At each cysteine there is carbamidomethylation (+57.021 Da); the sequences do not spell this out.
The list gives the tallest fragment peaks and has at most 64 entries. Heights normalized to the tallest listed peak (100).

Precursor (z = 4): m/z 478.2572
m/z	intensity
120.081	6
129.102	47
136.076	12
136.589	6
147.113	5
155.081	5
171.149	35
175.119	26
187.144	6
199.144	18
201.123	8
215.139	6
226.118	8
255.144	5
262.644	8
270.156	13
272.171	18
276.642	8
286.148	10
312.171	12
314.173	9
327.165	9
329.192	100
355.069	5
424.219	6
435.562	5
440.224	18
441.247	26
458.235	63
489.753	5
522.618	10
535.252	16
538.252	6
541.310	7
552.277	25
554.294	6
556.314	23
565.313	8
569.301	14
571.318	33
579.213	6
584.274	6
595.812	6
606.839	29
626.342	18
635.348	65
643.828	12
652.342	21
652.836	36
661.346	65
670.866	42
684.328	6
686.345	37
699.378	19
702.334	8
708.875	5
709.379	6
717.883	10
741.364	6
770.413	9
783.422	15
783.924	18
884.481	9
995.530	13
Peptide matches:
  ESKPQAGTARPQDVNRR	probable
Monoisotopic mass: 1908.9878 Da | Mass error: +6.2 ppm | Bonds covered: 8 of 16 | Measured neutral mass: 1909.000 Da | Stretches of unproven order: E1-S2, P4-Q5, A9-R10, P11-R16
Peak labels:
175.119 → y1
276.642 → b5-H2O 2+
327.165 → b3-H2O
424.219 → b4-H2O
441.247 → int. SKPQ
522.618 → y14 3+
552.277 → b5-H2O
556.314 → y9 2+
565.313 → y15 3+
606.839 → y10 2+
626.342 → y11-H2O 2+
635.348 → y11 2+
670.866 → y12 2+
783.422 → y14 2+
783.924 → y14 2+ isotope
884.481 → y7

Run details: Biological source: Homo sapiens. Digestion: trypsin. For these spectra the fragmentation method was HCD.